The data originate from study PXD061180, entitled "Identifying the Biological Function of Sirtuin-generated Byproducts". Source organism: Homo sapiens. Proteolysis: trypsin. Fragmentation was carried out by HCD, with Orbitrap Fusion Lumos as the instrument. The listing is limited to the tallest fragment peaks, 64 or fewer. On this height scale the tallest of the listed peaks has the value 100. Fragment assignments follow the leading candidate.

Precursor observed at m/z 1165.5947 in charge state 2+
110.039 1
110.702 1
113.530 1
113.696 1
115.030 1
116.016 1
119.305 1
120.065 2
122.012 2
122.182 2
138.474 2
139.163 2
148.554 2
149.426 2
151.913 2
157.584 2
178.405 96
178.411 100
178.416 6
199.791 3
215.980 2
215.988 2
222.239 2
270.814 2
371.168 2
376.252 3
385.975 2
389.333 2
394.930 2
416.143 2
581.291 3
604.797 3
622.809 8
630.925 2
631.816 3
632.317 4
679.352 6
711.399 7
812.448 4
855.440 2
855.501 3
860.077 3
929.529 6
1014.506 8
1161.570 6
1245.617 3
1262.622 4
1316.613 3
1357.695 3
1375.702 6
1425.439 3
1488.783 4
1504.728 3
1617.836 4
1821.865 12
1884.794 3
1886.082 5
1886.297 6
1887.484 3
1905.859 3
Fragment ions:
376.252,b1
711.399,b4
812.448,b5
1014.506,b7
1161.570,b8
1262.622,b9
1375.702,b10
1488.783,b11
1617.836,b12
1357.695,b10-H2O
Matches: {"[TMTpro]-ATYATSDFTLLELNNAANP": "90%"}
Modified residues: a TMTpro tag on the N-terminus | Chemical formula: C97[13C]7H161N23[15N]2O35 | Calculated mass: 2329.1762 Da | Matched intensity: 13% | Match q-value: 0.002 | Protein: Protease 1 (P15636) | Species: Achromobacter lyticus | Precursor neutral mass: 2329.175 Da